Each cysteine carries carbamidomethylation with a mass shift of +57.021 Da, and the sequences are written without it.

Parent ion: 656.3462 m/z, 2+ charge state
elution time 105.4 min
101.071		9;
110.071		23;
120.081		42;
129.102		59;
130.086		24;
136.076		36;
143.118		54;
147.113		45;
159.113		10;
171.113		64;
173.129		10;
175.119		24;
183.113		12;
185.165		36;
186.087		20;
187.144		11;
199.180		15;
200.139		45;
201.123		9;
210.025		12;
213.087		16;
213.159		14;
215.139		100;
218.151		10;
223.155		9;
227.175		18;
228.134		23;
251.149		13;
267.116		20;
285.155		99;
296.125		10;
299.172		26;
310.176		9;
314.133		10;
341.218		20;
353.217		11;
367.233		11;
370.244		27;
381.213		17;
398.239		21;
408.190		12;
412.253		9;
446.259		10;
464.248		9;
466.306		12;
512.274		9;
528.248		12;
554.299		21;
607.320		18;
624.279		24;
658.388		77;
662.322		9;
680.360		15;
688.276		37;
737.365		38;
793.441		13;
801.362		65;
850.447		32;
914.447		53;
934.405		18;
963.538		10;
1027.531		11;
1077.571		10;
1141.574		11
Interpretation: VANLLLCM[+15.9949]YAK, 0.99
Theoretical neutral mass: 1310.6727 Da
Precursor error: +3.9 ppm
Explained intensity: 56%
Organism: Homo sapiens
Ion assignments: y1-H2O 129.10, y1-NH3 130.09, Y immonium 136.08, a2 143.12, y1 147.11, b2 171.11, y2-H2O 200.14, y2-NH3 201.12, y2 218.15, b3 285.16, int(ANL) 299.17, int(NLL) 341.22, a4 370.24, y3 381.21, b4 398.24, int(ANLL) 412.25, y4-CH4SO 464.25, y4 528.25, y5-CH4SO 624.28, y5 688.28, y6-CH4SO 737.37, y6 801.36, y7-CH4SO 850.45, y7 914.45, y8-CH4SO 963.54, y8 1027.53, y9-CH4SO 1077.57, y9 1141.57

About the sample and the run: The sample analysed here came from Homo sapiens. Experimental condition: strain: primary erythroid progenitor (CFU-E) cells; material: whole cell lysate; clinical group: healthy donor; treatment: unstimulated, growth factor deprived; method: label-free LC-MS/MS, Q Exactive. The peptides come from proteins digested with trypsin. Fragmentation was carried out by HCD.